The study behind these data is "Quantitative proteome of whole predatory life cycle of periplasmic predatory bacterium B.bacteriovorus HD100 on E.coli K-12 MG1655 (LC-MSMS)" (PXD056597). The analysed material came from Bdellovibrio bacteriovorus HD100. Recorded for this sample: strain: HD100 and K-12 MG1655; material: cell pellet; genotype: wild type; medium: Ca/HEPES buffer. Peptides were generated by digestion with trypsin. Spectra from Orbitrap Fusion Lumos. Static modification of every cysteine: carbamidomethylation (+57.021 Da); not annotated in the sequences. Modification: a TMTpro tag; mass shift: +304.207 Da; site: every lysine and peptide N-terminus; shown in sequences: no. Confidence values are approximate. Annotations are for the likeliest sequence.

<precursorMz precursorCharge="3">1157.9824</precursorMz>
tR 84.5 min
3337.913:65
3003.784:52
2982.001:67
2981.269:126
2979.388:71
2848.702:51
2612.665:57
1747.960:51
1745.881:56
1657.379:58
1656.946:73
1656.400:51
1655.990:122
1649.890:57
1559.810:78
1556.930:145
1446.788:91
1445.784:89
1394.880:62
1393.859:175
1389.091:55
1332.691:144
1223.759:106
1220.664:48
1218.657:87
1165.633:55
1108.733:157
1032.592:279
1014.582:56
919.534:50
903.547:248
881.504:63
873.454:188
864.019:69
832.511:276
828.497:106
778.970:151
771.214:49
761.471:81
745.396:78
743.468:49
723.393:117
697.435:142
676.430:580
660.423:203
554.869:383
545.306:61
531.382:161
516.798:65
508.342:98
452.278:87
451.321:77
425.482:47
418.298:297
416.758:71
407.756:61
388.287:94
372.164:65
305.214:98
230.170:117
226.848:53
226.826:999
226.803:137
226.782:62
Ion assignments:
451.321	y1
508.342	y2
676.430	y4
1108.733	y5
554.869	y5^2
1223.759	y6
1393.859	y8
697.435	y8^2
1556.930	y9
778.970	y9^2
1655.990	y10
828.497	y10^2
864.019	y11^2
1220.664	y17^2
418.298	b1
531.382	b2
660.423	b3
761.471	b4
832.511	b5
903.547	b6
1032.592	b7
1218.657	b9
1332.691	b10
1445.784	b11
1559.810	b12
1745.881	b13
743.468	b4-18
1014.582	b7-18
372.164	internal NWA
305.214	whole tag
1446.788	b11 iso1
Proposed peptide: IIETAAEGENINWAVYGLDKPAGK
Posterior probability: 99%
Elemental formula: C139[13C]21H254N32[15N]6O46; Precursor error: +0.7 ppm; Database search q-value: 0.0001; From protein: DUF4340 domain-containing protein (Bd1026, Q6MP40); Residues: 96-119; Species: Bdellovibrio bacteriovorus; Order not fixed by the main ion series: G8-E9, G17-L18, P21-A22